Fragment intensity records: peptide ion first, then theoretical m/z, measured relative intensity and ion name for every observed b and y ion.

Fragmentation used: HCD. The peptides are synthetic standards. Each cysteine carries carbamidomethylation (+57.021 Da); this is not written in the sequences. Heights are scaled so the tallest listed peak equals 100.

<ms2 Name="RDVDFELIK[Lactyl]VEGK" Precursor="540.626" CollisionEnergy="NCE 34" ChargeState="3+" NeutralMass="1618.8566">
<mzs>147.113 204.134 272.135 316.684 333.177 371.204 373.226 429.768 432.245 486.231 632.361 633.299 745.445 762.342 858.529 875.426 987.572 988.510 1188.626</mzs>
<intensities>12 28 4 4 24 5 8 2 36 69 71 45 39 100 21 43 2 10 3</intensities>
<label>"y1" "y2" "b2" "y5++" "y3" "b3" "y6++" "y7++" "y4" "b4" "y5" "b5" "y6" "b6" "y7" "b7" "y8" "b8" "b9"</label>
</ms2>

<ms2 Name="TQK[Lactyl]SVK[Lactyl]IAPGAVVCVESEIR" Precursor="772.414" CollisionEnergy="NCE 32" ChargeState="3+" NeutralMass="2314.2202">
<mzs>175.119 215.618 230.114 288.203 408.727 417.246 430.230 465.269 504.278 517.262 549.314 577.824 609.811 613.343 616.330 633.320 732.389 816.446 929.530 1090.556 1161.593 1218.615 1225.679 1315.667 1324.747</mzs>
<intensities>100 3 23 24 17 14 23 16 80 6 6 6 12 2 25 13 14 14 1 7 5 4 1 1 4</intensities>
<label>"y1" "b3++" "b2" "y2" "b6++" "y3" "b3" "b7++" "y4" "b4" "b9++" "b10++" "y11++" "b11++" "b5" "y5" "y6" "b6" "b7" "y9" "y10" "y11" "b11" "y12" "b12"</label>
</ms2>

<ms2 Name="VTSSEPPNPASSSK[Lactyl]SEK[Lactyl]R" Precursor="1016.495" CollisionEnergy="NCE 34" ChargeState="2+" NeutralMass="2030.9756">
<mzs>175.119 201.123 375.235 504.230 504.278 591.310 610.810 667.831 716.357 764.884 791.426 812.378 878.458 965.490 1052.522 1123.559 1154.532 1220.612 1334.655 1431.707 1528.760 1744.835</mzs>
<intensities>9 6 8 1 2 6 7 1 4 100 2 2 4 10 16 5 2 55 7 21 37 1</intensities>
<label>"y1" "b2" "y2" "b5" "y3" "y4" "y10++" "y11++" "y12++" "y13++" "y5" "b8" "y6" "y7" "y8" "y9" "b12" "y10" "y11" "y12" "y13" "y15"</label>
</ms2>

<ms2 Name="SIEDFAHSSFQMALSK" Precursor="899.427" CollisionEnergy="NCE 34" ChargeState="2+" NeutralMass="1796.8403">
<mzs>147.113 201.123 234.145 330.166 347.229 418.266 625.278 800.357 911.466 998.498 1135.556 1206.594 1249.548 1451.626</mzs>
<intensities>100 88 91 28 63 21 26 24 26 60 53 31 53 46</intensities>
<label>"y1" "b2" "y2" "b3" "y3" "y4" "b11++" "b7" "y8" "y9" "y10" "y11" "b11" "b13"</label>
</ms2>

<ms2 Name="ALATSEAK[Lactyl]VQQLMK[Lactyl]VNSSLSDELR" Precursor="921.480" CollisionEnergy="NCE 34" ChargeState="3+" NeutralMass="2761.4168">
<mzs>175.119 185.128 256.166 288.203 357.213 417.246 444.245 532.273 573.288 619.305 732.389 819.421 844.441 906.453 943.509 1020.496 1119.564 1319.680 1450.721</mzs>
<intensities>100 13 9 8 39 5 4 5 5 8 11 10 7 17 7 44 21 13 8</intensities>
<label>"y1" "b2" "b3" "y2" "b4" "y3" "b5" "y4" "b6" "y5" "y6" "y7" "b8" "y8" "b9" "y9" "y10" "y11" "y12"</label>
</ms2>

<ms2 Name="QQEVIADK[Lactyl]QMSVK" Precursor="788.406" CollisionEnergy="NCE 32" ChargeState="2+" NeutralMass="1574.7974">
<mzs>147.113 246.181 333.213 386.167 454.231 464.254 485.235 546.292 592.312 669.357 715.353 792.428 907.455 978.492 984.500 1091.577 1190.645 1447.746</mzs>
<intensities>100 7 16 12 11 16 2 9 8 2 34 25 49 95 1 60 35 1</intensities>
<label>"y1" "y2" "y3" "b3" "y7++" "y4" "b4" "y9++" "y5" "b6" "b12++" "y6" "y7" "y8" "b8" "y9" "y10" "y12"</label>
</ms2>

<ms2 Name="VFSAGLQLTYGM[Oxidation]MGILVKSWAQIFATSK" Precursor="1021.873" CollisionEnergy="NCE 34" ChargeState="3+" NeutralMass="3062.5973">
<mzs>147.113 247.144 277.153 405.213 462.235 553.298 575.319 666.382 703.377 816.461</mzs>
<intensities>40 22 9 41 100 19 70 10 43 58</intensities>
<label>"y1" "b2" "y5++" "b4" "b5" "y5" "b6" "y6" "b7" "b8"</label>
</ms2>

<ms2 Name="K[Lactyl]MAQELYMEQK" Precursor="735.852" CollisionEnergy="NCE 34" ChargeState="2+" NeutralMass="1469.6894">
<mzs>147.113 275.171 332.164 403.201 404.214 406.205 531.260 535.254 660.302 698.318 773.386 811.402 940.444 1068.503 1139.540 1270.581</mzs>
<intensities>16 26 50 63 24 6 8 55 6 42 7 27 34 22 100 26</intensities>
<label>"y1" "y2" "b2" "b3" "y3" "y6++" "b4" "y4" "b5" "y5" "b6" "y6" "y7" "y8" "y9" "y10"</label>
</ms2>

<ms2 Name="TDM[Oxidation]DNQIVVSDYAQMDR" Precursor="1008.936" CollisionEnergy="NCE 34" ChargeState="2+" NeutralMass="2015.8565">
<mzs>175.119 290.146 364.117 421.186 479.144 549.245 593.187 721.246 783.345 898.372 985.404 1084.473 1183.541 1296.625 1424.684</mzs>
<intensities>47 13 8 8 9 7 9 14 26 15 45 49 100 37 13</intensities>
<label>"y1" "y2" "b3" "y3" "b4" "y4" "b5" "b6" "y6" "y7" "y8" "y9" "y10" "y11" "y12"</label>
</ms2>

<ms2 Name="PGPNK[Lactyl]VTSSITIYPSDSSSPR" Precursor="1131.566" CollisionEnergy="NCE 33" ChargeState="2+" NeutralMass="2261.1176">
<mzs>155.081 175.119 272.172 359.204 366.177 533.268 566.293 665.362 766.409 832.380 995.443 1053.557 1108.527 1154.605 1209.575 1322.659 1409.691 1496.723 1597.770 1696.839</mzs>
<intensities>6 14 11 5 27 58 60 43 13 84 82 6 22 8 66 27 33 35 100 23</intensities>
<label>"b2" "y1" "y2" "y3" "b4" "y5" "b5" "b6" "b7" "y8" "y9" "b10" "y10" "b11" "y11" "y12" "y13" "y14" "y15" "y16"</label>
</ms2>

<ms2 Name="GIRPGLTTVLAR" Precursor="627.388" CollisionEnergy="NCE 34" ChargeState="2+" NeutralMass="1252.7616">
<mzs>171.113 175.119 246.156 327.214 398.737 448.272 458.309 464.285 542.335 559.356 594.372 660.404 695.420 773.488 796.468 830.509 895.536 927.562 1008.620 1079.657</mzs>
<intensities>11 100 3 32 2 4 2 7 4 3 2 6 2 3 10 7 16 79 7 13</intensities>
<label>"b2" "y1" "y2" "b3" "b8++" "b9++" "y4" "y9++" "y10++" "y5" "b6" "y6" "b7" "y7" "b8" "y8" "b9" "y9" "b10" "b11"</label>
</ms2>

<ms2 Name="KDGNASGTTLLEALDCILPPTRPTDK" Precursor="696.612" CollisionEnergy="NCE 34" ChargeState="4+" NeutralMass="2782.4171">
<mzs>147.113 244.129 262.140 407.725 415.194 456.251 460.240 473.235 486.231 512.793 529.777 569.335 573.263 594.299 616.341 629.817 630.284 649.350 686.359 706.864 717.389 731.332 763.406 790.418 798.924 814.442 832.380 863.446 911.495 919.988 945.464 976.530 1024.579 1058.548 1137.663 1185.123 1187.590 1258.627 1297.693 1412.720 1525.804</mzs>
<intensities>2 1 1 3 1 25 4 2 3 4 2 1 6 2 2 1 4 4 4 6 1 5 3 2 8 13 18 9 100 5 21 2 19 5 5 3 2 3 2 3 1</intensities>
<label>"y1" "b2" "y2" "y7++" "b4" "y8++" "y4" "b10++" "b5" "y9++" "b11++" "y10++" "b6" "b12++" "y5" "b13++" "b7" "y11++" "b14++" "y12++" "y6" "b8" "y13++" "y22+++" "y14++" "y7" "b9" "y15++" "y8" "y16++" "b10" "y17++" "y9" "b11" "y10" "y22++" "b12" "b13" "y11" "y12" "y13"</label>
</ms2>

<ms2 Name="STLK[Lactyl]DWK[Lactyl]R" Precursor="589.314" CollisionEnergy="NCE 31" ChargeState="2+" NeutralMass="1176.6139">
<mzs>175.119 189.087 302.171 375.235 402.200 438.732 495.274 502.287 561.314 617.314 676.341 803.393 876.457 989.541 1003.509 1090.589</mzs>
<intensities>58 26 4 18 1 18 13 3 50 7 100 3 81 37 1 1</intensities>
<label>"y1" "b2" "b3" "y2" "b6++" "y5++" "y6++" "b4" "y3" "b5" "y4" "b6" "y5" "y6" "b7" "y7"</label>
</ms2>